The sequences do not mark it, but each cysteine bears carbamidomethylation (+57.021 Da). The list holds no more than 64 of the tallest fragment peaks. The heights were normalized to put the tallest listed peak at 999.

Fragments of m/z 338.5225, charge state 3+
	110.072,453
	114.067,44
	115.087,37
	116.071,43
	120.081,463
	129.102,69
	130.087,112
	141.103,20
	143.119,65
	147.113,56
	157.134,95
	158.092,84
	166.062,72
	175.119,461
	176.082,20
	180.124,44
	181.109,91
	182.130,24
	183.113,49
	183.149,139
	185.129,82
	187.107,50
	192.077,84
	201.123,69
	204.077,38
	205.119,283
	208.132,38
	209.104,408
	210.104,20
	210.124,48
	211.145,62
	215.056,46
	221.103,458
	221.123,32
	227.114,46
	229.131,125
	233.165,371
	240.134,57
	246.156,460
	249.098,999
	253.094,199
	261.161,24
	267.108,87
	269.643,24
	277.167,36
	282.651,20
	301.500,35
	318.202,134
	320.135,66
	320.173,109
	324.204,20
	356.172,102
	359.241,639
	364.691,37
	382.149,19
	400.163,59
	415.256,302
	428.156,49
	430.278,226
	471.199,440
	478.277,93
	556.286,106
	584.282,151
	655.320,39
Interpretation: AHFDLALAR [0.99]
Precursor mass error: +0.3 ppm
Cleavages seen: 7 of 8
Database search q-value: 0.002
Observed mass: 1012.546 Da
Stretches of unproven order: A1-H2
Fragment ions: immonium H at 110.07, immonium F at 120.08, int(LA-CO) at 157.13, y1-NH3 at 158.09, y1 at 175.12, y3++ at 180.12, a2 at 181.11, int(LA) at 185.13, b2 at 209.10, y2-NH3 at 229.13, y2 at 246.16, b3 at 356.17, y3 at 359.24, int(HFD) at 400.16, y4 at 430.28, b4 at 471.20, a5 at 556.29, b5 at 584.28, b6 at 655.32

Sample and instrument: Sample conditions: organism: Gallus gallus; fraction: high-pH fraction 7. The protein sample was treated with trypsin for digestion. Spectra were recorded on Q Exactive using HCD fragmentation.